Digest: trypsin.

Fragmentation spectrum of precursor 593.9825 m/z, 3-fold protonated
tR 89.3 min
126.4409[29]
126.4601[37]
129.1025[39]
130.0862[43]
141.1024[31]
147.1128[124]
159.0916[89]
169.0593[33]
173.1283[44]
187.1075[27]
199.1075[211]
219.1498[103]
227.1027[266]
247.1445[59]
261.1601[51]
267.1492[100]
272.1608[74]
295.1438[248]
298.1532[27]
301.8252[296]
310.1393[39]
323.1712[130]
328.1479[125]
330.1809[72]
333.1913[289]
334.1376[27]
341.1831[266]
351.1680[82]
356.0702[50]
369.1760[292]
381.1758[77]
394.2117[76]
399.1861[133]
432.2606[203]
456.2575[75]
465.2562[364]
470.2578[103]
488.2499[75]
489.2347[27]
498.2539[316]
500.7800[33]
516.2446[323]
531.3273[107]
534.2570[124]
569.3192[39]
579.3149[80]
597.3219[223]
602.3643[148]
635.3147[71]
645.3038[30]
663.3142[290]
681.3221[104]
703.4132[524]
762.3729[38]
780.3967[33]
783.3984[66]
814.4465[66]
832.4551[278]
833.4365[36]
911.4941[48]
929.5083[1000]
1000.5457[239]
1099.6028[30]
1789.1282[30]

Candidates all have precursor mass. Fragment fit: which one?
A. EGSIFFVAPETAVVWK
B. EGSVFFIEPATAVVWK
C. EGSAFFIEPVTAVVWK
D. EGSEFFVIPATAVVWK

Selected: A, EGSIFFVAPETAVVWK.

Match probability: 0.99
Peak identities:
m/z 129.1025: y(1)-H2O
m/z 130.0862: y(1)-NH3
m/z 147.1128: y(1)
m/z 159.0916: imm(W)
m/z 169.0593: b(2)-H2O
m/z 199.1075: PE-CO internal
m/z 219.1498: FV-CO internal
m/z 227.1027: PE internal
m/z 247.1445: FV internal
m/z 261.1601: IF internal
m/z 267.1492: FF-CO internal
m/z 272.1608: TAV internal
m/z 295.1438: FF internal
m/z 310.1393: PET-H2O internal
m/z 328.1479: PET internal
m/z 333.1913: y(2)
m/z 369.1760: b(4)-H2O
m/z 394.2117: FFV internal
m/z 399.1861: APET internal
m/z 432.2606: y(3)
m/z 456.2575: y(8)-H2O++
m/z 465.2562: y(8)++
m/z 498.2539: PETAV internal
m/z 500.7800: y(9)++
m/z 516.2446: b(5)-H2O
m/z 531.3273: y(4)
m/z 534.2570: b(5)
m/z 597.3219: PETAVV internal
m/z 602.3643: y(5)
m/z 663.3142: b(6)-H2O
m/z 681.3221: b(6)
m/z 703.4132: y(6)
m/z 762.3729: b(7)-H2O
m/z 780.3967: b(7)
m/z 814.4465: y(7)-H2O
m/z 832.4551: y(7)
m/z 911.4941: y(8)-H2O
m/z 929.5083: y(8)
m/z 1000.5457: y(9)
m/z 1099.6028: y(10)